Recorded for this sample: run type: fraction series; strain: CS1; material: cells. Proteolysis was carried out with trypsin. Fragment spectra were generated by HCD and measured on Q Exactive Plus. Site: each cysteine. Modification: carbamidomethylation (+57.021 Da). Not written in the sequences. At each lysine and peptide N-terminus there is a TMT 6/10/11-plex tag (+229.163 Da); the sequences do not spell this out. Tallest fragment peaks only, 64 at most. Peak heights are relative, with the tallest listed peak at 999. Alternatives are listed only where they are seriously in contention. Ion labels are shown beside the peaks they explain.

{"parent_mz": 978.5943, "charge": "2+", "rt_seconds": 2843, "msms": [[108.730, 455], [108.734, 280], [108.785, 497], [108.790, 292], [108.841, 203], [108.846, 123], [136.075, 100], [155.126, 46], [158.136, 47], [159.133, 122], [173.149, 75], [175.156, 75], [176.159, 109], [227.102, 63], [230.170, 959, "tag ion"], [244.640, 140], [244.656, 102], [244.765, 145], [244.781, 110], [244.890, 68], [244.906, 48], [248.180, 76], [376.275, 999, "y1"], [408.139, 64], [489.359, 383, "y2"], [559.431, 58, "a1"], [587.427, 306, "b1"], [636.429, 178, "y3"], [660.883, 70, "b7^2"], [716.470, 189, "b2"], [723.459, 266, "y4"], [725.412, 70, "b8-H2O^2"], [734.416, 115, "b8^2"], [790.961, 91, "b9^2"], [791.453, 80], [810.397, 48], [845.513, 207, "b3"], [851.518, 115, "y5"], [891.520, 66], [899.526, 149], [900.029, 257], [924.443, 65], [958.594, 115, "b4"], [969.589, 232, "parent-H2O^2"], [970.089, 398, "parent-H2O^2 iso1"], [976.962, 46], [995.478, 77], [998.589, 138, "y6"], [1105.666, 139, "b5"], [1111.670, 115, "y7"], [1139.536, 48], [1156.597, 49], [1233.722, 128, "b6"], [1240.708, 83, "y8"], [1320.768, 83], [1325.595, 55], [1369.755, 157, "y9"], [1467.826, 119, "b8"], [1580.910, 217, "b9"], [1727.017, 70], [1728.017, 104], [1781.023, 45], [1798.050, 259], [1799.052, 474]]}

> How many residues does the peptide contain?
It contains 10 residues.

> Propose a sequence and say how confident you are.
KEELFQSFLK
Assignment confidence: 0.99

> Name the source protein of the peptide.
Periplasmic chaperone PpiD (DQK91_00200, A0A6P1ZM27), residues 604 to 613.

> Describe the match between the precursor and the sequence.
Calculated m/z: 978.5923; error: +2.1 ppm.